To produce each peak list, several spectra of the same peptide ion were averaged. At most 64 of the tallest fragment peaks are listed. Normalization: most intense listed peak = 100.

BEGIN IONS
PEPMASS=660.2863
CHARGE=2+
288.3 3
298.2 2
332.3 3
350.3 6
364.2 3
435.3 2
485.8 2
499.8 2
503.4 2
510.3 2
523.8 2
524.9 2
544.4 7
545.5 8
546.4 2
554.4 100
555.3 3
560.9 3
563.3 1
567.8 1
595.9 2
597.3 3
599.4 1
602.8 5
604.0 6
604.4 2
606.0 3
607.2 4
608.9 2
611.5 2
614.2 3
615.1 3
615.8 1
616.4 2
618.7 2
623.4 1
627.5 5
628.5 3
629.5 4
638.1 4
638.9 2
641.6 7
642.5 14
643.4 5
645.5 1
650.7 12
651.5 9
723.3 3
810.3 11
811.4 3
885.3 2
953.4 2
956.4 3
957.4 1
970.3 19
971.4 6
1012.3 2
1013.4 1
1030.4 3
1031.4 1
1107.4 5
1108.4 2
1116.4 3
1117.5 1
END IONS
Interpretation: IVHC(+57.02)SC(+57.02)QAC(+57.02)GK, probability 99%
Mods: carbamidomethylation on C4, carbamidomethylation on C6 and carbamidomethylation on C9
Monoisotopic mass: 1318.5580 Da
Protein match: Neuroblastoma suppressor of tumorigenicity 1 (Nbl1, Q06880)
Position in protein: 114-124
Residues the ladder does not order: I1-V2, C6-Q7, G10-K11
Marked peaks:
mz,ion
554.4,y9++
970.3,y8
810.3,y7
971.4,y8 M+1
350.3,b3
1107.4,y9
956.4,b8
597.3,b5
811.4,y7 M+1
1116.4,b9
723.3,y6
364.2,y3
332.3,b3-H2O
510.3,b4
435.3,y4
1108.4,y9 M+1
957.4,b8 M+1
1117.5,b9 M+1

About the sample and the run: Sample species: Rattus norvegicus. The experiment used CID for fragmentation. Low-resolution MS/MS; allow 0.5 m/z on fragment masses.